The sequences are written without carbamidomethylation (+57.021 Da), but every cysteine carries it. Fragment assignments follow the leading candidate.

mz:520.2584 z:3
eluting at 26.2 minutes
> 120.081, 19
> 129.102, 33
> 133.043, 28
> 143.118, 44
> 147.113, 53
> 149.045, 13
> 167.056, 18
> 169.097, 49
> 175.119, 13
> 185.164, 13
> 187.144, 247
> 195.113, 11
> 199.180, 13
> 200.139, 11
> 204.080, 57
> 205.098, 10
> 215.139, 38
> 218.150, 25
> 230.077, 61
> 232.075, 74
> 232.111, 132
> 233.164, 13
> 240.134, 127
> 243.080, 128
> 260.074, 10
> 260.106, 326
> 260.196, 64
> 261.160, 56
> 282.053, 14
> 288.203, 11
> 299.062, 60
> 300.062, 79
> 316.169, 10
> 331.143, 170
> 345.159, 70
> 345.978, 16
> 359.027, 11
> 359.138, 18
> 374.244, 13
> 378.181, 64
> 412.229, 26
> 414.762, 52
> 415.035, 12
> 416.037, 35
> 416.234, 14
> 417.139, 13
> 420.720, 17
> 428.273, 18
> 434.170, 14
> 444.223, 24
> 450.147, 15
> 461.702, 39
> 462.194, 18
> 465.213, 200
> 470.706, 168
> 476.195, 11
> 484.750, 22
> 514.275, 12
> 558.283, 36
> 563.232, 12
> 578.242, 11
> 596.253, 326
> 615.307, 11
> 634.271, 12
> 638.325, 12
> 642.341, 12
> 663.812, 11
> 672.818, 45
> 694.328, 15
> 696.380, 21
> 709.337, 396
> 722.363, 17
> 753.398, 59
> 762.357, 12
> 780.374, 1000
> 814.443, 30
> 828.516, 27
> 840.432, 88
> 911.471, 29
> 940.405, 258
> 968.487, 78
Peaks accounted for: y1+ +K at 147.113; y3+ +HQ at 412.229; y6+ +GNL at 696.380; y7+ +G at 753.398; y8+ +S at 840.432; y8++ at 420.720; y9+ +A at 911.471; y10+ +G at 968.487; y10++ at 484.750; y11++ +F at 558.283; y12++ +N at 615.307; y13++ +D at 672.818; b2+ +TI at 215.139; y1-H2O+ at 129.102; y13-H2O++ at 663.812; a2+ at 187.144; imm F at 120.081
Candidate: TIDNFGASGGNLHQK
Match confidence: 90%
PTMs: none
Mass error: -0.1 ppm
Backbone bonds with an ion: 10 of 14
Apparently also in the isolation window: VCALMSCAK (2+), giving y2+ at 218.150; b2+ at 260.106; b3+ at 331.143; y3+ at 378.181; y4+ at 465.213; y5+ at 596.253; y6+ at 709.337; y7+ at 780.374; y8+ at 940.405

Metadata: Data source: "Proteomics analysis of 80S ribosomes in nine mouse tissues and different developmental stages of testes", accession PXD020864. The material is from Mus musculus. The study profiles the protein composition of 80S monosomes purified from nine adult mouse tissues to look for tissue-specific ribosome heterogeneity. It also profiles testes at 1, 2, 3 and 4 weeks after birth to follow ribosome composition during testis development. Sample details: material: kidney; time: adult; extract: 80S ribosome (monosome) proteins. Enzyme: trypsin. Spectra were recorded on Orbitrap Fusion Lumos using HCD fragmentation.